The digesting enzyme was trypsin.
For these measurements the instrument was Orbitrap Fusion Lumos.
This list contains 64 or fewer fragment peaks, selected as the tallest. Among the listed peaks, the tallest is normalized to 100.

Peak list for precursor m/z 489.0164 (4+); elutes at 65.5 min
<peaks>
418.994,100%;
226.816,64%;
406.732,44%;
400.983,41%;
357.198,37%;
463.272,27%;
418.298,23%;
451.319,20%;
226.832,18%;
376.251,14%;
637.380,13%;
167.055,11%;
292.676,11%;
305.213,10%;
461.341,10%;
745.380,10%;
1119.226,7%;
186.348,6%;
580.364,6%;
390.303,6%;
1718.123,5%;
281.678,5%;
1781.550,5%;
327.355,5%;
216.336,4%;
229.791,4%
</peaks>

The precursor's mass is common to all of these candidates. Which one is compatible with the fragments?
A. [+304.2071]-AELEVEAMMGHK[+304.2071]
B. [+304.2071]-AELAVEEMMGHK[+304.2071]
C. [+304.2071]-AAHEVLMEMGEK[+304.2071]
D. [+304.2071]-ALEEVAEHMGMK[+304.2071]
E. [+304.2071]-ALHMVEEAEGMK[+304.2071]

C
Count the b and y ions that match: 2 for A, 2 for B, 8 for C, 2 for D and 2 for E.

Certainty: almost certain
What each peak is: {"406.732": "b5^2", "357.198": "b4^2", "463.272": "b6^2", "451.319": "y1", "376.251": "b1", "637.380": "y3", "292.676": "b3^2", "305.213": "tag ion", "580.364": "y2", "281.678": "y2-18^2"}